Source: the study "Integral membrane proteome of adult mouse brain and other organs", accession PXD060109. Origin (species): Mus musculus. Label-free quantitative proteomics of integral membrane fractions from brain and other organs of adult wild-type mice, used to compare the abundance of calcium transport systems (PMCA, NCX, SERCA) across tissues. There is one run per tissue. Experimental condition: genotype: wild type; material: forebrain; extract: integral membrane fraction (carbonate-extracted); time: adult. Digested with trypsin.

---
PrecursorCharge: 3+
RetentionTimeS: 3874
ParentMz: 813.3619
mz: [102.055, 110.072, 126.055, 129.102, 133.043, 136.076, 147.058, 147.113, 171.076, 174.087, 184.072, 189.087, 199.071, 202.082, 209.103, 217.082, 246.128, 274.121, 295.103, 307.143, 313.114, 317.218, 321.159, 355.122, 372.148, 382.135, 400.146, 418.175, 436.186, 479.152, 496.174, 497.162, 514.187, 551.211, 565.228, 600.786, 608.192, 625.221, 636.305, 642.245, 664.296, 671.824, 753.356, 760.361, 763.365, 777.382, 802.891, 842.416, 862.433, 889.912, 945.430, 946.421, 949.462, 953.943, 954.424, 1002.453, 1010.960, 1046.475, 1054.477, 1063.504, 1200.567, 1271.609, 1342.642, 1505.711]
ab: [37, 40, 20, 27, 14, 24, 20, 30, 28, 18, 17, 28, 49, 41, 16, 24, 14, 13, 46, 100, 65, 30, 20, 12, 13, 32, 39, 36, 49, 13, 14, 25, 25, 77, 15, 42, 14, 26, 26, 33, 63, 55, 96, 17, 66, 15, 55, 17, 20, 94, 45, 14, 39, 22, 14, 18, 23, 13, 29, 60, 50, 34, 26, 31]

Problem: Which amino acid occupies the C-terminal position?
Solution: That is lysine (K).

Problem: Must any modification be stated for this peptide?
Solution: Yes, modified as follows: propionamide on C7 and carbamidomethylation on C20.

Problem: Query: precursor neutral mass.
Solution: Applying (m/z − 1.00728) × 3 yields 2437.064 Da.

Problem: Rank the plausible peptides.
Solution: ESNSNQC[Propionamide]VYAAHNSVVIDEC[Carbamidomethyl]K
Assignment confidence: probable, 90%

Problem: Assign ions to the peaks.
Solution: a1 = 102.055, H immonium = 110.072, y1-H2O = 129.102, C(cam) immonium = 133.043, Y immonium = 136.076, y1 = 147.113, internal SN-CO = 174.087, internal SN-H2O = 184.072, a2 = 189.087, b2-H2O = 199.071, internal SN = 202.082, internal AH = 209.103, b2 = 217.082, internal C[Propionamide]V-CO = 246.128, internal C[Propionamide]V = 274.121, y2 = 307.143, b3-H2O = 313.114, b4-H2O = 400.146, y3-H2O = 418.175, y3 = 436.186, b5-H2O = 514.187, y4 = 551.211, y10++ = 600.786, y11++ = 636.305, b6-H2O = 642.245, y5 = 664.296, y12++ = 671.824, y13++ = 753.356, y6 = 763.365, y14++ = 802.891, y7 = 862.433, y15++ = 889.912, y16-NH3++ = 945.430, y8 = 949.462, y16++ = 953.943, y17-NH3++ = 1002.453, y17++ = 1010.960, y9-NH3 = 1046.475, y18++ = 1054.477, y9 = 1063.504, y10 = 1200.567, y11 = 1271.609, y12 = 1342.642, y13 = 1505.711

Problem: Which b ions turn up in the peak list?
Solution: b2.

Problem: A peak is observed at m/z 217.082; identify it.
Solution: m/z 217.082 is due to b2, that is, the first 2 residues (ES), charge 1+.